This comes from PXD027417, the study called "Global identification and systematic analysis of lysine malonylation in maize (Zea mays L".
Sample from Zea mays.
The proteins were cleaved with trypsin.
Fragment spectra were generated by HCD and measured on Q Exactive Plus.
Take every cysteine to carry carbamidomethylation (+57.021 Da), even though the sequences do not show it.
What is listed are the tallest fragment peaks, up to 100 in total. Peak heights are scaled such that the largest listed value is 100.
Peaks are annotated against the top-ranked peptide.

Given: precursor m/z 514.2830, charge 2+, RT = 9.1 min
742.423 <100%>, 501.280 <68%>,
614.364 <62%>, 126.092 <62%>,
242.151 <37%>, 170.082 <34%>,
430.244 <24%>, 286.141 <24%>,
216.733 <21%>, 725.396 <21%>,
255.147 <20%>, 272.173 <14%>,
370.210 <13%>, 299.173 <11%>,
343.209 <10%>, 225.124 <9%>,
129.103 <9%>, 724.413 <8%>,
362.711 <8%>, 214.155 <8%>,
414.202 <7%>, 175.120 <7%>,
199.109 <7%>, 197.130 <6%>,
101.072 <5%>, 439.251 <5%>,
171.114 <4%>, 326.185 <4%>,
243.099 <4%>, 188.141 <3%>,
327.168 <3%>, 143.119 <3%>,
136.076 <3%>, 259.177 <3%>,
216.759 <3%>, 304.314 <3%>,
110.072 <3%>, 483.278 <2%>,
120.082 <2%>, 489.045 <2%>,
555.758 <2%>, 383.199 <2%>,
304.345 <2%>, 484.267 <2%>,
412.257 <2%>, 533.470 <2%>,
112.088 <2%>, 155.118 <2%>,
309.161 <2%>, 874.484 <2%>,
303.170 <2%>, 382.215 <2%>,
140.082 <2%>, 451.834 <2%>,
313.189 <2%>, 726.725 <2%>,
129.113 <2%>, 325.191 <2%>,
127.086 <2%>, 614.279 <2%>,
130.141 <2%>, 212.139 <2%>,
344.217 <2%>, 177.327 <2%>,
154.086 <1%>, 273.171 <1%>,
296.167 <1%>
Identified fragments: 175.120 = y1 +R | 272.173 = y2 +P | 343.209 = y3 +A | 430.244 = y4 +S | 501.280 = y5 +A | 614.364 = y6 +I | 742.423 = y7 +Q | 286.141 = b2 +AK(mal) | 414.202 = b3 +Q | 255.147 = y2-NH3 | 326.185 = y3-NH3 | 299.173 = y6-NH3^2+ | 724.413 = y7-H2O | 725.396 = y7-NH3 | 362.711 = y7-H2O^2+ | 214.155 = internal-QI-CO | 242.151 = internal-QI | 313.189 = internal-QIA | 327.168 = internal-ASAP | 101.072 = immonium Q | 112.088 = immonium R-NH3 | 129.113 = immonium R | 273.171 = y2 isotope | 344.217 = y3 isotope
Peptide: AK(mal)QIASAPR [near certain]
Chemical formula: C43H74N14O15; Theoretical neutral mass: 1026.5458 Da; Precursor error: +5.5 ppm; Cleavages seen: 7 of 8; Taxon: Zea mays; Neutral mass: 1026.551 Da; Residues whose order the peaks leave open: A1-K2